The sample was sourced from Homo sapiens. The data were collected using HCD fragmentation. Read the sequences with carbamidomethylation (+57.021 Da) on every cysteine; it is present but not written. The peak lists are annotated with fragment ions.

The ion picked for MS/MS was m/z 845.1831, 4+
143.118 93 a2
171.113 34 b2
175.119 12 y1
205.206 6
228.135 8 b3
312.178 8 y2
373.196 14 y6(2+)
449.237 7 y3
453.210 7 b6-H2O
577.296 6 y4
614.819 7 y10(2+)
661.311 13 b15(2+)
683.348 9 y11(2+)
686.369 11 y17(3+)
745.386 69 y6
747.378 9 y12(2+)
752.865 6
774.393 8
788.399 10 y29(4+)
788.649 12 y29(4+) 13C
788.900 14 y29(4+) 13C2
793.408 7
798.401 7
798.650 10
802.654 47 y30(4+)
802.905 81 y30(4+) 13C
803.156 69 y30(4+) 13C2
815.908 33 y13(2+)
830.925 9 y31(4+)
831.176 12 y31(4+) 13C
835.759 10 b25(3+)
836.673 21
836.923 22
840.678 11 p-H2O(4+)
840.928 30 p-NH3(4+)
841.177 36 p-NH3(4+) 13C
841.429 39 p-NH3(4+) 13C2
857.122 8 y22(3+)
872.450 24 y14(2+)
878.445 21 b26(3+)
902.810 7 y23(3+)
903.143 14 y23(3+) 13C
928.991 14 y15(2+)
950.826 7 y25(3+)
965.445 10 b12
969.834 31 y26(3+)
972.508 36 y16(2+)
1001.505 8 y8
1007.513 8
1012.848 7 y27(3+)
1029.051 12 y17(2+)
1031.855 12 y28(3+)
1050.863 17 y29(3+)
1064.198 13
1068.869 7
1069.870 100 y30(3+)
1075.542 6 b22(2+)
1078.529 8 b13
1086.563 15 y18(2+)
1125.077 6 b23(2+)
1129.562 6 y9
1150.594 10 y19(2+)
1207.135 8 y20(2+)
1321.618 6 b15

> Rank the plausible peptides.
GLGGGEGGSHGVIQDLSILHQHVQQQPAQHHR
Certainty: secure, 99%
Could also be: none close